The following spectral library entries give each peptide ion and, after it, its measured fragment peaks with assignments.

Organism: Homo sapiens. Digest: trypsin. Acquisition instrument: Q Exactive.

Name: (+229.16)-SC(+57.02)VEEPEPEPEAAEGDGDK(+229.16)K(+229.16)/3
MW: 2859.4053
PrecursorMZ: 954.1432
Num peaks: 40
175.156 9
176.159 18
188.159 14
199.107 44 int. EP-CO
209.092 10 int. EP-H2O
227.102 69 int. EP
230.170 87 tag ion
289.206 8 a1+
298.139 21 int. PEA
317.202 21 b1+
367.270 24 y2++
369.176 7 int. PEAA
376.275 19 y1+
449.237 18 a2+
453.198 10 int. EPEP
453.293 27 y4++
477.232 45 b2+
548.304 24 a3+
575.407 10
576.300 37 b3+
576.406 21
677.348 19 a4+
705.342 83 b4+
733.532 37 y2+
747.457 11
748.456 12
787.923 14 y11++
806.390 31 a5+
834.384 100 b5+
905.579 29 y4+
931.436 9 b6+
1032.486 20 a7+
1060.478 51 b7+
1077.625 20 y6+
1206.670 7 y7+
1277.708 11 y8+
1286.576 10 b9+
1348.743 8 y9+
1417.715 9
1574.839 9 y11+
Assignment confidence: very high

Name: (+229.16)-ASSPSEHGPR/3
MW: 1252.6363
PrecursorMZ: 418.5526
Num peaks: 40
110.071 100 imm. H
116.070 9
158.092 8 y1-NH3+
170.120 8
175.119 48 y1+
188.159 8
195.087 12 int. HG
212.139 9
215.114 7
221.103 10
230.170 43 tag ion
233.629 11 y4++
255.144 9 y2-NH3+
272.171 8 y2+
273.212 10 a1+
301.207 21 b1+
312.166 15 y3-NH3+
329.193 52 y3+
358.265 9
360.243 12 a2+
367.229 9
370.228 9 b2-H2O+
376.275 7
386.729 26
388.238 42 b2+
447.275 41 a3+
449.225 8 y4-NH3+
457.260 20 b3-H2O+
466.251 34 y4+
475.270 76 b3+
595.294 7 y5+
598.341 8
614.326 7
615.324 8
631.361 10 a5+
641.345 13 b5-H2O+
659.355 10 b5+
682.324 16 y6+
760.404 11 a6+
788.399 8 b6+
Assignment confidence: very high

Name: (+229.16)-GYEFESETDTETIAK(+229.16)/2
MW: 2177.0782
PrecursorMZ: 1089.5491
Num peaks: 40
110.071 24
120.081 7 imm. F
136.075 14 imm. Y
139.821 6
159.132 6
175.118 7
175.155 6
176.159 14
188.159 25
213.086 6
217.081 8 int. ES
230.169 100 tag ion
259.196 12 a1+
287.191 39 b1+
306.495 5
376.275 50 y1+
422.259 34 a2+
447.311 45 y2+
450.253 32 b2+
519.257 6
551.302 26 a3+
552.210 5
560.396 10 y3+
574.093 6
579.295 63 b3+
613.306 6
661.446 10 y4+
698.372 12 a4+
723.668 6
726.361 25 b4+
790.484 7 y5+
827.409 15 a5+
855.404 26 b5+
891.538 12 y6+
914.440 6 a6+
942.435 12 b6+
1043.490 9 a7+
1044.512 6
1071.479 10 b7+
1287.550 14 b9+
Assignment confidence: very high

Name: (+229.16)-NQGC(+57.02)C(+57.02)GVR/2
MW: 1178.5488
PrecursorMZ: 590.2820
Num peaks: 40
112.087 23 imm. R-NH3
115.087 12
116.070 15
133.043 42 imm. C(cam)
158.092 24 y1-NH3+
175.119 100 y1+
175.156 9
176.159 15
188.160 30
218.059 18 int. GC(+57.02)
230.170 90 tag ion
257.161 9 y2-NH3+
265.150 16
272.171 39
316.219 15 a1+
331.209 18 y3+
344.213 32 b1+
346.117 10 int. QGC(+57.02)
438.245 16
444.274 11 a2+
472.272 20 b2+
474.213 10 y4-NH3+
491.239 13 y4+
529.292 38 b3+
598.314 13
611.383 10
661.327 22 a4+
689.322 28 b4+
708.292 18 y6+
819.323 10 y7-NH3+
821.360 21 a5+
836.352 18 y7+
849.354 18 b5+
878.381 10 a6+
906.374 34 b6+
950.392 26
1004.399 10
1005.409 16
1021.428 66
1022.430 80
Assignment confidence: very high

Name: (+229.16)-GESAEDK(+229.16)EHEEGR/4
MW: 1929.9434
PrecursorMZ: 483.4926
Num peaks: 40
110.071 76 imm. H
112.087 11 imm. R-NH3
115.086 11
120.081 9
133.060 10
136.075 8
158.092 21 y1-NH3+
159.076 11
171.022 13
171.076 15
173.055 13
175.119 44 y1+
176.159 9
188.159 11
210.087 10
230.170 100 tag ion
232.140 25 y2+
246.155 11
259.037 10
308.186 10
316.059 14
353.090 12
361.182 16 y3+
371.102 9
376.275 76
381.085 15
399.096 16
402.217 12
416.233 14 b2+
463.306 84
485.254 8 b3-H2O+
487.307 8
490.224 21 y4+
503.265 19 b3+
514.317 11
546.307 9 a4+
550.338 56
574.300 14 b4+
627.282 11 y5+
818.369 13 b6+
Assignment confidence: very high